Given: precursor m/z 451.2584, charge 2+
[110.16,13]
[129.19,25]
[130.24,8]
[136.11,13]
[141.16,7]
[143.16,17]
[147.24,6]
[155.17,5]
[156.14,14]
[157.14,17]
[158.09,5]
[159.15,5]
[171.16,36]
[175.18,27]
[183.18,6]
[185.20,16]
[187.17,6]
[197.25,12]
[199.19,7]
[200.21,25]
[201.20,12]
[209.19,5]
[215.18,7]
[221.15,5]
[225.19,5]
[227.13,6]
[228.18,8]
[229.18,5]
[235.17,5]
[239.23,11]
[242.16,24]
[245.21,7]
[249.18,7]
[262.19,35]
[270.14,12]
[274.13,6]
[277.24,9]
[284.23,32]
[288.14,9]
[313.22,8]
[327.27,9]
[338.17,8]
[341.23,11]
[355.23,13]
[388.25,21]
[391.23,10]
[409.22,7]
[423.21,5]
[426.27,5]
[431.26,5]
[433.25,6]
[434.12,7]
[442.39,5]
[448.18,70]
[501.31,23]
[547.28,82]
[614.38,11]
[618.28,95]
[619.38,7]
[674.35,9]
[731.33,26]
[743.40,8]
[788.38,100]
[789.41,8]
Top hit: IGLAVGESR
Match probability: 99%
Molecular formula: C38H68N12O13; Error: -0.7 ppm; Explained intensity: 59%; Bond coverage: 8 of 8; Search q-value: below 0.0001; Source protein: Putative virion structural protein 4 (SPN3US_0050, G5DEE3); Taxon: Salmonella phage; Measured neutral mass: 900.502 Da; Stretches of unproven order: none
What each peak is: 143.16 is a2, 157.14 is y1-H2O, 171.16 is b2, 175.18 is y1, 245.21 is y2-NH3, 262.19 is y2, 274.13 is y5++, 284.23 is b3, 327.27 is a4, 355.23 is b4, 391.23 is y3, 426.27 is a5, 431.26 is y4-NH3, 442.39 is precursor-H2O++, 448.18 is y4, 547.28 is y5, 618.28 is y6, 619.38 is y6 M+1, 731.33 is y7, 788.38 is y8, 789.41 is y8 M+1

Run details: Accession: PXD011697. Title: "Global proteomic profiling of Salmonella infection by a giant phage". The sample was sourced from Salmonella phage SPN3US. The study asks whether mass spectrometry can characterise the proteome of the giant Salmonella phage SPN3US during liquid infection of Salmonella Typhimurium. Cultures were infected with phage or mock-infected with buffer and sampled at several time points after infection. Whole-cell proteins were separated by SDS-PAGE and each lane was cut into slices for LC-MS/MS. The sample: material: cells; medium: M9CA medium with glucose. Digested with trypsin. Spectra were acquired on Orbitrap Fusion Lumos. The fragment scans are low resolution (about ±0.5 m/z).